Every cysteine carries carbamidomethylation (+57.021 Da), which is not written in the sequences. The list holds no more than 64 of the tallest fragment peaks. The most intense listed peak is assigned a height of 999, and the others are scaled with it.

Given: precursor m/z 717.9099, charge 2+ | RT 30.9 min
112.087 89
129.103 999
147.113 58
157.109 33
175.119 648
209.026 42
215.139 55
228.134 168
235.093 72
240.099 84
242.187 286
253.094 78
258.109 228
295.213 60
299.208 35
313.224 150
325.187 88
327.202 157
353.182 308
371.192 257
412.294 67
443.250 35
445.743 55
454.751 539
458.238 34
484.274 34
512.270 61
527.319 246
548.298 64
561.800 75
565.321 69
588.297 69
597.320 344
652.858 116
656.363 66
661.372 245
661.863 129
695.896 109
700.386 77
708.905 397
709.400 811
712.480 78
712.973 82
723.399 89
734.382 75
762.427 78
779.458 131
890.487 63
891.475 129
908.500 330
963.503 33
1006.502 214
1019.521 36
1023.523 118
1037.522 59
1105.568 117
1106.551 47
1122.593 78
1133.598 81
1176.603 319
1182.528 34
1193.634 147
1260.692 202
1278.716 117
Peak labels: precursor-NH3^2 at 709.400; y1 at 175.119; y7^2 at 454.751; precursor-H2O^2 at 708.905; y10^2 at 597.320; y7 at 908.500; y10-NH3 at 1176.603; b2 at 242.187; b5 at 527.319; y11^2 at 661.372; y8-NH3 at 1006.502; b11 at 1260.692; b3 at 313.224; y10 at 1193.634; y6 at 779.458; y7-NH3 at 891.475; y8 at 1023.523; y9-NH3 at 1105.568; y11-NH3^2 at 652.858; Imm-R-NH3 at 112.087; y9 at 1122.593; y6-NH3 at 762.427; y9^2 at 561.800; y4 at 565.321; b4 at 412.294; b6 at 656.363; y4-NH3 at 548.298; y7-H2O at 890.487; y8^2 at 512.270; b3-H2O at 295.213; y7-H2O^2 at 445.743; int(TL) at 215.139; int(KAV) at 299.208; y1-H2O at 157.109
Shortlist:
1. LKAVDETLSFRR - secure
PTMs: none
Monoisotopic mass: 1433.7991 Da
Mass error: +4.3 ppm
Cleavages seen: 8 of 11
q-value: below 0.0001
Observed mass: 1433.805 Da
Order not fixed by the main ion series: T7-L8, S9-R11

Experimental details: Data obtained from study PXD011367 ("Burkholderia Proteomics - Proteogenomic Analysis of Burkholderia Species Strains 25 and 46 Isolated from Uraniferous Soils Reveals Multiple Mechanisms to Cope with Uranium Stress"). The specimen is from Burkholderia sp. H5.7(2011). Sample details: strain: SRS-46; genome: SAMN08567954; material: cells; treatment: untreated (no uranium); dose: 0 µM uranium; time: 1 day; medium: 4 M medium with 0.04% yeast extract. The peptides result from digestion with trypsin. The instrument used was Q Exactive.